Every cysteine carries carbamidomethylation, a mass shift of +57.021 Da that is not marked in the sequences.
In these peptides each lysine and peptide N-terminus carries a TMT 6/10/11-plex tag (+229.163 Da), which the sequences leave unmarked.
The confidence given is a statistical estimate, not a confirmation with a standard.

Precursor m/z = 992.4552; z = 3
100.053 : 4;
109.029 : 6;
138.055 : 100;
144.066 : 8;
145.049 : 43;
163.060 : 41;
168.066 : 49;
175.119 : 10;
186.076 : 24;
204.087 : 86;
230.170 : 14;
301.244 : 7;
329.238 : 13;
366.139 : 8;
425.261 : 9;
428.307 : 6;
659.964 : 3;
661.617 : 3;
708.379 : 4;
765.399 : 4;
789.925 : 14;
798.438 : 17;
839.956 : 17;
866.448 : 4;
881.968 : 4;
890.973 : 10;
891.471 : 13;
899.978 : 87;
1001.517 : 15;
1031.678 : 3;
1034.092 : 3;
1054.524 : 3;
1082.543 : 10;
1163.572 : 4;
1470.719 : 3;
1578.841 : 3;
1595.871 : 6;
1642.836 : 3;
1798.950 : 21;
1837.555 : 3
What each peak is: oxonium HexNAc fragment at 138.055; oxonium HexNAc fragment at 144.066; oxonium HexNAc-2H2O at 168.066; y1 at 175.119; oxonium HexNAc-H2O at 186.076; oxonium HexNAc at 204.087; whole tag at 230.170; a1 at 301.244; b1 at 329.238; oxonium HexHexNAc at 366.139; y3 at 425.261; b2 at 428.307; y6 at 708.379; y7 at 765.399; Y0^2 at 798.438; y8 at 866.448; Y1^2 at 899.978; Y2^2 at 1001.517; y10 at 1054.524; Y3^2 at 1082.543; Y4^2 at 1163.572; Y0 at 1595.871; Y1 at 1798.950
Ranking:
#1 VVN(HexNAc2Hex6)STTGPGEHLR picked at isotope +1 (0.90)
Modifications: an N-glycan of composition HexNAc2Hex6 on N3
Molecular formula: C117[13C]4H201N22[15N]O62
Matched intensity: 74%
Backbone bonds with an ion: 8 of 12
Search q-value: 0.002
Species: Mus musculus
Neutral mass: 2974.344 Da (M+1 peak)

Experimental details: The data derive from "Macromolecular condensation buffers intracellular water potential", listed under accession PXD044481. Taxon: Mus musculus. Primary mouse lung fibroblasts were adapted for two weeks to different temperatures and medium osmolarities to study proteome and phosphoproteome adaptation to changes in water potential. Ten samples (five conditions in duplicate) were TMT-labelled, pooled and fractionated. Conditions of this sample: material: primary lung fibroblasts; tmt channels: control, hypoosmotic, hyperosmotic, low temperature, high temperature (duplicates) mixed in one run. The digest was prepared with trypsin. Which instrument and fragmentation? Q Exactive and HCD.